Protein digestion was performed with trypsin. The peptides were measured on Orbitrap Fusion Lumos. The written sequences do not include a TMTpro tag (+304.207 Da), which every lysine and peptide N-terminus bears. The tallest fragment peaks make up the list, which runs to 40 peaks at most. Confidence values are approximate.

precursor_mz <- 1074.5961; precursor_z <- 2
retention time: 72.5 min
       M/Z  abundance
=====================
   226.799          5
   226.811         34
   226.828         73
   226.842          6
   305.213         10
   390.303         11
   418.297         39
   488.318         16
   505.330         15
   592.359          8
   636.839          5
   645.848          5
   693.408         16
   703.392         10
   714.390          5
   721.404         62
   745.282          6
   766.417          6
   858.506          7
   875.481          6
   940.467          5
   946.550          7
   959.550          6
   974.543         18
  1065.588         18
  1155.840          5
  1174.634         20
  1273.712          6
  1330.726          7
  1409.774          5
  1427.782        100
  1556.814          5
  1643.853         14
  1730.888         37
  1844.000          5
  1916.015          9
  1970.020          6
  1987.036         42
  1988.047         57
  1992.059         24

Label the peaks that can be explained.
488.318: y4, 858.506: y7 +QLE, 959.550: y8 +T, 1174.634: y10 +SQ, 1273.712: y11 +V, 1330.726: y12 +G, 1427.782: y13 +P, 714.390: y13++, 1556.814: y14 +E, 1643.853: y15 +S, 1730.888: y16 +S, 418.297: b1 +L, 505.330: b2 +S, 592.359: b3 +S, 721.404: b4 +E, 875.481: b6 +PG, 974.543: b7 +V, 1409.774: y13-H2O, 703.392: b4-H2O, 390.303: a1, 693.408: a4, 946.550: a7, 1065.588: precursor-H2O++, 305.213: cleaved tag

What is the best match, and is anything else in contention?
LSSEPGVSQTQLEILSR (prob. 99%)

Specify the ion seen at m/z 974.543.
The ion observed at m/z 974.543 is b7. It represents the first 7 residues (LSSEPGV), charge 1+.

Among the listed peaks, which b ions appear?
b1, b2, b3, b4, b6 and b7.

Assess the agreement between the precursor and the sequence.
We calculate m/z 1074.5952, so the error is +0.8 ppm.

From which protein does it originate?
ASP external chaperone domain-containing protein (Bd0375, Q6MQT5), residues 224 to 240.